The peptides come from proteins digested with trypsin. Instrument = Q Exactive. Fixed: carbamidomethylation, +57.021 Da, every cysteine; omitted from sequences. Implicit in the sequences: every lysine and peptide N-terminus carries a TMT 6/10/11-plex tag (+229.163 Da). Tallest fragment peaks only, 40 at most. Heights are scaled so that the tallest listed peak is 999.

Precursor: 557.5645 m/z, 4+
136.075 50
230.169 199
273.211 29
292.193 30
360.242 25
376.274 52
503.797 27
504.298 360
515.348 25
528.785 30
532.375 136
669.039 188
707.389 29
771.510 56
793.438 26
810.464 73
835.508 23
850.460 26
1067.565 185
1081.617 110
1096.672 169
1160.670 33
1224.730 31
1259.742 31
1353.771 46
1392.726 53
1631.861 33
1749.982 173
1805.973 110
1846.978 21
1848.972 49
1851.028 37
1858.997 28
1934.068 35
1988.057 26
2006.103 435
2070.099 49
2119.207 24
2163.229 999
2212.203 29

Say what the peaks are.
230.169 intact tag | 1067.565 y6 | 1749.982 y10 | 1096.672 b6-CH4SO | 532.375 y2 | 810.464 y4 | 771.510 b3-CH4SO | 1392.726 y9 | 376.274 y1 | 136.075 Imm-Y | 1353.771 b8-CH4SO | 1851.028 y11 | 1631.861 b10-CH4SO | 1160.670 b6 | 1224.730 b7-CH4SO | 793.438 y4-NH3 | 515.348 y2-NH3 | 835.508 b3

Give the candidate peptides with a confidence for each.
M[Oxidation]TKPLDQEYDRK (confidence 99%)